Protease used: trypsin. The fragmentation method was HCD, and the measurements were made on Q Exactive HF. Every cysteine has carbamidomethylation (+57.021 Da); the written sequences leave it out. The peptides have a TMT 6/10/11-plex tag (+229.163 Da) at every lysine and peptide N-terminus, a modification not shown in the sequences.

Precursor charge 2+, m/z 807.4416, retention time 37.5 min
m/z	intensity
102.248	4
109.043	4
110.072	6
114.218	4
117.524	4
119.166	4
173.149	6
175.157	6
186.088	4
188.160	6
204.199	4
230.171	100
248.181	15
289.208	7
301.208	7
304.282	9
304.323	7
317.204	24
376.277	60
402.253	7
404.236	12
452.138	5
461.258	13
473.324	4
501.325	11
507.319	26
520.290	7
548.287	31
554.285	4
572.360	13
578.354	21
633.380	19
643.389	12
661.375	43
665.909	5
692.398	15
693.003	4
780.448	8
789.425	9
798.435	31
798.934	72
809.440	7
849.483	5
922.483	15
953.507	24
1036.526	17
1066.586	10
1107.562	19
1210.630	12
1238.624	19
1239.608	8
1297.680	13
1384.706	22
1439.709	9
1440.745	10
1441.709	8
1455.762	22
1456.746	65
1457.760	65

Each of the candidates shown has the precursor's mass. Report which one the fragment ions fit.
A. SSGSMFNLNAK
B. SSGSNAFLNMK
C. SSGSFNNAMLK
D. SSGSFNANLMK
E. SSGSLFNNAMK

Candidate E. Counting the matched b and y ions gives 9 for A, 11 for B, 9 for C, 11 for D and 17 for E.

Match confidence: 0.99
Ions assigned: {"376.277": "y1", "507.319": "y2", "578.354": "y3", "692.398": "y4", "953.507": "y6", "1066.586": "y7", "1210.630": "y9", "1297.680": "y10", "317.204": "b1", "404.236": "b2", "461.258": "b3", "548.287": "b4", "661.375": "b5", "922.483": "b7", "1036.526": "b8", "1107.562": "b9", "1238.624": "b10", "789.425": "y5-NH3", "289.208": "a1", "633.380": "a5", "798.435": "prec-H2O^2", "798.934": "prec-NH3^2", "186.088": "internal-NA", "230.171": "tag ion"}